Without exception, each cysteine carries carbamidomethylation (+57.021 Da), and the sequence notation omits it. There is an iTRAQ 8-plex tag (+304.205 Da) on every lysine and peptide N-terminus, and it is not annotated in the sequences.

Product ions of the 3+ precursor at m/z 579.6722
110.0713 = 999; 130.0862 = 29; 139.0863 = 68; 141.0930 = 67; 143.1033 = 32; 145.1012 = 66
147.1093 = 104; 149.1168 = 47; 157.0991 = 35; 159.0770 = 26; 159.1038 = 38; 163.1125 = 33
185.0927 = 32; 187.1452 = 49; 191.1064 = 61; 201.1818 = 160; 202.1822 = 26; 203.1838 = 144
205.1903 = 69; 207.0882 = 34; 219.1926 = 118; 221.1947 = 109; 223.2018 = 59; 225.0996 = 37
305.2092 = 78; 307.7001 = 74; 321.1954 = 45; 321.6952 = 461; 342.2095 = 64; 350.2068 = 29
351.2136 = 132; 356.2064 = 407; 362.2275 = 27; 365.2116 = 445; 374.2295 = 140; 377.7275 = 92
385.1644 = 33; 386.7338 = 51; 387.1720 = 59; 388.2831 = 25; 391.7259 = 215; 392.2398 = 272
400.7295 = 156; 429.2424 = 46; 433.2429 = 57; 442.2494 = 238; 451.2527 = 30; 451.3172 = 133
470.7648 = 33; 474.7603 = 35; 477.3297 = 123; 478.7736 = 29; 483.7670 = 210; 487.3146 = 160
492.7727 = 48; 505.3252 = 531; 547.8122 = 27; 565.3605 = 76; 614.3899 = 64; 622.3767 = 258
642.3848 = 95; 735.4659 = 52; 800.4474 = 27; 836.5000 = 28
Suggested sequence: SLHSATTIGNK
Conf.: 0.99
PTMs: only the fixed ones | Bonds covered: 10 of 10 | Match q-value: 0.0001 | Source protein: Host cell factor C1 (HCFC1, A0A452DLE3) | Protein positions: 244-254 | Species: Capra hircus | Measured neutral mass: 1735.995 Da | Residues whose order the peaks leave open: none
Peak labels:
110.0713 = 999 <H immonium>; 130.0862 = 29 <?>; 139.0863 = 68 <?>; 141.0930 = 67 <?>; 143.1033 = 32 <?>; 145.1012 = 66 <?>
147.1093 = 104 <?>; 149.1168 = 47 <?>; 157.0991 = 35 <?>; 159.0770 = 26 <internal SA>; 159.1038 = 38 <?>; 163.1125 = 33 <?>
185.0927 = 32 <?>; 187.1452 = 49 <?>; 191.1064 = 61 <?>; 201.1818 = 160 <?>; 202.1822 = 26 <?>; 203.1838 = 144 <?>
205.1903 = 69 <?>; 207.0882 = 34 <?>; 219.1926 = 118 <?>; 221.1947 = 109 <?>; 223.2018 = 59 <?>; 225.0996 = 37 <?>
305.2092 = 78 <tag ion>; 307.7001 = 74 <?>; 321.1954 = 45 <?>; 321.6952 = 461 <b3 2+>; 342.2095 = 64 <?>; 350.2068 = 29 <?>
351.2136 = 132 <?>; 356.2064 = 407 <b4-H2O 2+>; 362.2275 = 27 <?>; 365.2116 = 445 <b4 2+>; 374.2295 = 140 <?>; 377.7275 = 92 <?>
385.1644 = 33 <?>; 386.7338 = 51 <?>; 387.1720 = 59 <?>; 388.2831 = 25 <?>; 391.7259 = 215 <b5-H2O 2+>; 392.2398 = 272 <b1>
400.7295 = 156 <b5 2+>; 429.2424 = 46 <?>; 433.2429 = 57 <?>; 442.2494 = 238 <b6-H2O 2+>; 451.2527 = 30 <b6 2+>; 451.3172 = 133 <y1>
470.7648 = 33 <?>; 474.7603 = 35 <?>; 477.3297 = 123 <a2>; 478.7736 = 29 <?>; 483.7670 = 210 <?>; 487.3146 = 160 <b2-H2O>
492.7727 = 48 <b7-H2O 2+>; 505.3252 = 531 <b2>; 547.8122 = 27 <?>; 565.3605 = 76 <y2>; 614.3899 = 64 <a3>; 622.3767 = 258 <y3>
642.3848 = 95 <b3>; 735.4659 = 52 <y4>; 800.4474 = 27 <b5>; 836.5000 = 28 <y5>

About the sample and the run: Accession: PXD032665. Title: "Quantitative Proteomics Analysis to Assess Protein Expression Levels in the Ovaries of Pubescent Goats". Sample from Capra hircus. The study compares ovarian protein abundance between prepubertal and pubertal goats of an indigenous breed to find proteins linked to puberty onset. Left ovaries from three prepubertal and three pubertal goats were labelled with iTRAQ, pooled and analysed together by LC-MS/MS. Conditions of this sample: strain: Anhui white goat; material: ovary; itraq mix: prepubertal and pubertal ovaries. The sample was digested using trypsin. The instrument was Q Exactive HF.